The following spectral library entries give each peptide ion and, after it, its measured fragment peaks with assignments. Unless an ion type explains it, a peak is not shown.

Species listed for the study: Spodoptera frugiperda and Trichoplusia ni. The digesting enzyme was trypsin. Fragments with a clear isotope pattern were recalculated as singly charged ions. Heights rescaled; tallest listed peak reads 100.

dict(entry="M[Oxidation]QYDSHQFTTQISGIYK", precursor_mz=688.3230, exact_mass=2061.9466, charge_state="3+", peaks=[(110.0716,72.2,"imm H"),(120.0810,72.3,"imm F"),(129.1024,82.8,"y1-H2O"),(130.0865,37.1,"y1-NH3"),(136.0758,81.4,"imm Y"),(147.1128,61.4,"y1"),(173.1286,15.8,"int IS-CO"),(201.1234,15.7,"int IS"),(212.1029,30.7,"b2-CH4SO"),(225.0985,23.3,"int SH"),(230.1132,22.8,"int TQ"),(258.1450,21.5,"int ISG"),(259.0749,18.4,"b2-NH3"),(276.1016,40.9,"b2"),(292.1660,14.6,"y2-H2O"),(310.1759,100.0,"y2"),(439.1641,15.4,"b3"),(480.2818,27.9,"y4"),(567.3139,66.8,"y5"),(680.3996,39.3,"y6"),(791.4322,15.1,"y7-NH3"),(808.4604,17.5,"y7"),(842.3405,31.4,"b7-CH4SO"),(906.3434,27.6,"b7"),(909.5077,32.3,"y8"),(1010.5517,36.8,"y9"),(1157.6208,35.5,"y10")])
Certainty: 99%